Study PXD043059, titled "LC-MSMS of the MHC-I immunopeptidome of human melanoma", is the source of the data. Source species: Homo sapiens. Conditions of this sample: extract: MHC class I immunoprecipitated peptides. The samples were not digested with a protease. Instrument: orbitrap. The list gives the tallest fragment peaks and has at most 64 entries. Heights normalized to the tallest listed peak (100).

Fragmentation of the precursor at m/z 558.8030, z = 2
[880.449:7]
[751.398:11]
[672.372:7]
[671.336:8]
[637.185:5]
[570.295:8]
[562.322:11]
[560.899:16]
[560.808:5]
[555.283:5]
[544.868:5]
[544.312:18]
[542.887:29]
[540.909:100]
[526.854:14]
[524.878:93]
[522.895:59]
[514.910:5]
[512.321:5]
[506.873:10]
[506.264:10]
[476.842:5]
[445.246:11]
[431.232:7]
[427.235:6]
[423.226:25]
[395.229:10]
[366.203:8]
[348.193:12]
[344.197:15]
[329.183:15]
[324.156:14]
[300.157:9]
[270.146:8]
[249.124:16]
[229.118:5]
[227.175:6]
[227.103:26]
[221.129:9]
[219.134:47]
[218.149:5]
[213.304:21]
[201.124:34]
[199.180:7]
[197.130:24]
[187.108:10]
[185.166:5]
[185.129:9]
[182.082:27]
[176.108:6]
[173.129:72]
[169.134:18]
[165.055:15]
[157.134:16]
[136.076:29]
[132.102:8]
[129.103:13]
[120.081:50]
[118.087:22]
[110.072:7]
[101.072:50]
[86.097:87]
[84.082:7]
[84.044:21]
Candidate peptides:
#1 SLQPEPVFTV | 0.99
PTMs: none | Elemental formula: C52H81N11O16 | Intensity explained: 43% | Bond coverage: 6 of 9 | Observed mass: 1115.591 Da | Order taken from the database: S1-L2, P4-E5, P6-V7
Assigned peaks: y(1) = 118.087; y(2) = 219.134; y(3) = 366.203; y(5) = 562.322; b(2) = 201.124; b(3) = 329.183; b(5) = 555.283; b(7) = 751.398; y(3)-H2O = 348.193; y(5)-H2O = 544.312; a(2) = 173.129; int. PEP = 324.156; int. PVF = 344.197; int. PEPV = 423.226; int. PVFT = 445.246; int. PEPVF = 570.295; Imm-E-H2O = 84.044; Imm-L/I = 86.097; Imm-Q = 101.072; Imm-F = 120.081